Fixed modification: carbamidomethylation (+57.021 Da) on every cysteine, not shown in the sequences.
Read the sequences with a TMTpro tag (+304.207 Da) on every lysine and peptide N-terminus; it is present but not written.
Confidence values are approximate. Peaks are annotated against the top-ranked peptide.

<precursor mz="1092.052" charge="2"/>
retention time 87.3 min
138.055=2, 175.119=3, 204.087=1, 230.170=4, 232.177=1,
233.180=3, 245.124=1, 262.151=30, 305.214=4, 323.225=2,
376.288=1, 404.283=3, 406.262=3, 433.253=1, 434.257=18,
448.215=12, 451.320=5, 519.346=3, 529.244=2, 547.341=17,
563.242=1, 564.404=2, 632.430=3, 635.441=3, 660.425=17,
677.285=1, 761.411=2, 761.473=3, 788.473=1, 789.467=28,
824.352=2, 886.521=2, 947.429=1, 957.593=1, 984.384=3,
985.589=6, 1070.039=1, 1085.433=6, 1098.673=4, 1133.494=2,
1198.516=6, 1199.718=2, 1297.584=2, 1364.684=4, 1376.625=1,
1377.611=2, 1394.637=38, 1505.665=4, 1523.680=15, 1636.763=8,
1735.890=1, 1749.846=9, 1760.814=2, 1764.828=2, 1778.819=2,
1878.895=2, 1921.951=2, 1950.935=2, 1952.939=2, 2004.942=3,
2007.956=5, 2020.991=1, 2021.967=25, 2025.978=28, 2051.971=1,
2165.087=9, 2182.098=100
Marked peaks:
175.119	y1
245.124	y2-NH3
262.151	y2
305.214	intact tag
406.262	a1
434.257	b1
448.215	y4
519.346	a2
547.341	b2
563.242	y5
632.430	a3
660.425	b3
677.285	y6
761.473	a4
789.467	b4
824.352	y7
886.521	b5
957.593	a6
984.384	y8
985.589	b6
1085.433	y9
1098.673	b7
1198.516	y10
1199.718	b8
1297.584	y11
1376.625	y12-H2O
1377.611	y12-NH3
1394.637	y12
1505.665	y13-H2O
1523.680	y13
1636.763	y14
1735.890	b12
1749.846	y15
1921.951	b14
Match: ELIEPVLTCFNDADSR [almost certain, 99%]
Calculated monoisotopic mass: 2182.0901 Da
Matched intensity: 54%
Backbone bonds with an ion: 14 of 15
Protein: Protein VAC14 homolog (Vac14, Q80W92)
Residues: 93-108
Organism: Rattus norvegicus
Stretches of unproven order: A13-D14

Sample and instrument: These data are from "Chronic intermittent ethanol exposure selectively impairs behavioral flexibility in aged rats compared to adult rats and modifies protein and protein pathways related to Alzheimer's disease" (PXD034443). The origin of the sample is Rattus norvegicus. Conditions of this sample: material: hippocampus; time: aged (70 weeks old at start); tmt mix: ethanol gavage and water gavage rats; fraction: 22. Protease for the digest: trypsin. The peptides were measured on Q Exactive HF.